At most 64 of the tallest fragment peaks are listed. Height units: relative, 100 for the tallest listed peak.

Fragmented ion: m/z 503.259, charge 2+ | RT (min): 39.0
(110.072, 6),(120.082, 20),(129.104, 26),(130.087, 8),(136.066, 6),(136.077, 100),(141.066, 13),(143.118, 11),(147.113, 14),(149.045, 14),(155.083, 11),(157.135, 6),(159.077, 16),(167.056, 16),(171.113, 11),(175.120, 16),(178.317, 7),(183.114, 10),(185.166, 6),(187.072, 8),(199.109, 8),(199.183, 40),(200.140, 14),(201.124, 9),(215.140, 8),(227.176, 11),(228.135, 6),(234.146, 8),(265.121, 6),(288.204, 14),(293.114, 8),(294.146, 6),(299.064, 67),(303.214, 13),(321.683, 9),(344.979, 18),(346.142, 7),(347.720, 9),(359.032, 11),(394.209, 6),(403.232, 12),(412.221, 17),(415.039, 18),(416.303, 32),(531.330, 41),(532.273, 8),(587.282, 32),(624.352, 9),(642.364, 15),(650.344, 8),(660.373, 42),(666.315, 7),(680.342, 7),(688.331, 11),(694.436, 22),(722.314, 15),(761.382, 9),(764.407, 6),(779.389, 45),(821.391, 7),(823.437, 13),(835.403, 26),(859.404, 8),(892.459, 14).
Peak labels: 147.113 = y1+, 303.214 = y2+, 416.303 = y3+, 531.330 = y4+, 660.373 = y5+, 823.437 = y6+, 412.221 = y6++, 346.142 = b3+, 859.404 = b7+, 129.104 = y1-H2O+, 130.087 = y1-NH3+, 642.364 = y5-H2O+, 321.683 = y5-H2O++, 155.083 = a2+, 136.077 = imm(Y)
Peptide call: (pyro)-QAYEDLRK
Chance of being right: 99%
Mods: cyclisation to pyroglutamate on the N-terminus
Molecular formula: C44H68N12O15
Calculated monoisotopic mass: 1004.4927 Da
Explained intensity: 35%
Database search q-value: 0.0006
Organism: Homo sapiens
Neutral mass: 1004.503 Da

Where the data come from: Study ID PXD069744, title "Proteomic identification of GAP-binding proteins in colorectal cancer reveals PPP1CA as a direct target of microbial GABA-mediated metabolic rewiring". The specimen is from Homo sapiens. Recorded for this sample: strain: RKO; material: cell lysate; health: colorectal cancer; treatment: vehicle (DMSO). Protein cleavage by trypsin. Spectra from Orbitrap Fusion Lumos, fragmentation method HCD.